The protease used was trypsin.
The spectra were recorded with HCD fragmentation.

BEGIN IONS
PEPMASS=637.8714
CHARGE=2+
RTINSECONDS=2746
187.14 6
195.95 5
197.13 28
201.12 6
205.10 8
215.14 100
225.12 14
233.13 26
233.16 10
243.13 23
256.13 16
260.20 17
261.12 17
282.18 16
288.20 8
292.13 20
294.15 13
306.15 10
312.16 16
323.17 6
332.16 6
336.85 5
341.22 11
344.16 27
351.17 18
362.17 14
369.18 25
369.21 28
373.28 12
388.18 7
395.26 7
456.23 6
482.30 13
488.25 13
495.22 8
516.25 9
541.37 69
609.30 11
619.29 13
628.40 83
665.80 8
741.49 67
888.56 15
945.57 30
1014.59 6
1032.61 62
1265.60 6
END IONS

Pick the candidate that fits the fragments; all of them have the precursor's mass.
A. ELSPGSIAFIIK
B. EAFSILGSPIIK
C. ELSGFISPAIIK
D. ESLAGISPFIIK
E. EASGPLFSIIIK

Result: C, ELSGFISPAIIK. b and y ions that find a matching peak: 5 for A, 2 for B, 9 for C, 3 for D and 2 for E.

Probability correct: 99%
Fragment ions:
- 260.20: y2
- 373.28: y3
- 541.37: y5
- 628.40: y6
- 741.49: y7
- 888.56: y8
- 945.57: y9
- 1032.61: y10
- 243.13: b2
- 1014.59: y10-H2O
- 225.12: b2-H2O
- 312.16: b3-H2O
- 369.18: b4-H2O
- 516.25: b5-H2O
- 215.14: a2
- 201.12: int. LS
- 205.10: int. GF
- 256.13: int. SPA
- 282.18: int. PAI
- 292.13: int. SGF
- 369.21: int. ISPA
- 395.26: int. PAII